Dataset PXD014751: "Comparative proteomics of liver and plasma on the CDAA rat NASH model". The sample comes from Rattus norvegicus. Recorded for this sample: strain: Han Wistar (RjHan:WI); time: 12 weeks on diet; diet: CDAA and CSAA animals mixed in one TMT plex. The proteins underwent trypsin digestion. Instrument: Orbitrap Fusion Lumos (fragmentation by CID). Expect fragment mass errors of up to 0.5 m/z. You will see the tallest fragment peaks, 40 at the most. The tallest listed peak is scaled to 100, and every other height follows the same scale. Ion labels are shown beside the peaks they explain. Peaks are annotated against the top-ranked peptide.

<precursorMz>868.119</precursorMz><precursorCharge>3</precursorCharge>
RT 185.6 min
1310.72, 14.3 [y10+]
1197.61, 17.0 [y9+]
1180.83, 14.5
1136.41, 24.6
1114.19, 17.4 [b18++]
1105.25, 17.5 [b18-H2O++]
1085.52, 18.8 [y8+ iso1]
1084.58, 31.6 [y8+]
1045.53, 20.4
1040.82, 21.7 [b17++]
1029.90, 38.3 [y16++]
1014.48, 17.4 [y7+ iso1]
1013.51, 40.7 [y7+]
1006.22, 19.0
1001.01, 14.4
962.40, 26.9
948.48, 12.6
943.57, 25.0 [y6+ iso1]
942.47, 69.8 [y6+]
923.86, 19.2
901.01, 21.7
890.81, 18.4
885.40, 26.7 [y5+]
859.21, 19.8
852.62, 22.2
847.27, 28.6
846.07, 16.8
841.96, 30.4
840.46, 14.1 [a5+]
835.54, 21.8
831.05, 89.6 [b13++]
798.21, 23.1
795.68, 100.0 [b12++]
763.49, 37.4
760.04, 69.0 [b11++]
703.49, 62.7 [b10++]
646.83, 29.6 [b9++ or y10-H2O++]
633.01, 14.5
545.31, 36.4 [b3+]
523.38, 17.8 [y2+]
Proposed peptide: [+229.1629]-SLDWHPNNVLLAAGSC[+57.0215]DFK[+229.1629]
Certainty: high
Theoretical neutral mass: 2601.3415 Da
Backbone bonds with an ion: 9 of 18
Neutral mass: 2601.335 Da
Cleavage: one end was not made by the enzyme